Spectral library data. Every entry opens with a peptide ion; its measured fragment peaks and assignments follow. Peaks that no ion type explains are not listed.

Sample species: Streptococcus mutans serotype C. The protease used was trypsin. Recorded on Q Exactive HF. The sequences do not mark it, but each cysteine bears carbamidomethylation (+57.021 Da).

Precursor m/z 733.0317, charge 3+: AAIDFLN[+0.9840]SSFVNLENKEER
157.134|19.84% = int AI-CO
175.119|25.10% = y1
185.129|8.00% = int AI
201.123|17.41% = int ID-CO
229.117|38.06% = int ID
235.106|42.87% = int SF
263.102|33.98% = int DF
304.162|24.95% = y2
371.192|16.32% = b4
376.187|33.42% = int IDF
433.203|13.05% = y3
675.339|25.27% = y5
682.845|12.74% = y11(2+)
726.358|29.52% = y12(2+)
783.869|38.96% = y13(2+)
804.382|48.10% = y6
840.415|41.38% = y14(2+)
913.952|26.10% = y15(2+)
917.475|29.96% = y7
971.449|19.68% = y16(2+)
1014.478|21.55% = y8-NH3
1031.508|100.00% = y8
1113.547|14.44% = y9-NH3
1130.577|64.89% = y9
1277.641|35.47% = y10
1364.680|35.77% = y11
1451.703|34.23% = y12
1566.746|28.52% = y13
Conf.: 0.98